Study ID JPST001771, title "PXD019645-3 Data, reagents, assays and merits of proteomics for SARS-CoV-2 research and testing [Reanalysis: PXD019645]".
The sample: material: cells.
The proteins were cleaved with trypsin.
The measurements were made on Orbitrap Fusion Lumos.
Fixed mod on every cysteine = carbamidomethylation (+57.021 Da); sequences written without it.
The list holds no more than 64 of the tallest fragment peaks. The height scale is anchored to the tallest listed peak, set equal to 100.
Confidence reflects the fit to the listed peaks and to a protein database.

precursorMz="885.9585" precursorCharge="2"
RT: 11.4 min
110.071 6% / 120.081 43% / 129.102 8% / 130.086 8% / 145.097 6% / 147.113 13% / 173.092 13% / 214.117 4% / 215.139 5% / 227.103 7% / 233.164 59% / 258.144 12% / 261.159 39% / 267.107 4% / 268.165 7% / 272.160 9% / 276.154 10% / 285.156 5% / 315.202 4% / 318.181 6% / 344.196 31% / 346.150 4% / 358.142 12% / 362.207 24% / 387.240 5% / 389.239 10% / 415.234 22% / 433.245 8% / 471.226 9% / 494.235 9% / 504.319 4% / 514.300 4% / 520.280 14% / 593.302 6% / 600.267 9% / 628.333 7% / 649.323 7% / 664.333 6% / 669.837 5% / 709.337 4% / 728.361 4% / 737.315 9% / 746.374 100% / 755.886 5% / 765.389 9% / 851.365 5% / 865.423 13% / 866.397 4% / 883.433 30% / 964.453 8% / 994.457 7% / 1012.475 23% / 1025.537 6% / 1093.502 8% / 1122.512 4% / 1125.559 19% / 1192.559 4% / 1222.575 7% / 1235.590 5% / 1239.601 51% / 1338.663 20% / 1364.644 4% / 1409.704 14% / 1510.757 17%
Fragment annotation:
110.071 immonium H
120.081 immonium F
129.102 y1-H2O
130.086 y1-NH3
145.097 int. TA-CO
147.113 y1
173.092 int. TA
214.117 int. VN
215.139 int. LT
227.103 int. PE
233.164 a2
258.144 y2-H2O
261.159 b2
267.107 int. EH
272.160 int. TAV
276.154 y2
285.156 int. AVN
344.196 b3-H2O
358.142 int. PEM
362.207 b3
389.239 y3
415.234 b4-H2O
433.245 b4
471.226 int. PEML
494.235 int. NLEH
514.300 b5-H2O
520.280 y4
600.267 int. PEMLE
649.323 y5
669.837 y11++
728.361 y6-H2O
746.374 y6
755.886 y13++
865.423 y7-H2O
883.433 y7
994.457 y8-H2O
1012.475 y8
1025.537 b9
1125.559 y9
1222.575 y10-NH3
1239.601 y10
1338.663 y11
1409.704 y12
1510.757 y13
Match: FLTAVNLEHPEMLEK
Conf.: firm, 99%
Modifications: none; Chemical formula: C80H127N19O24S; Explained intensity: 87%; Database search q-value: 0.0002; Observed mass: 1769.902 Da; Residues whose order the peaks leave open: F1-L2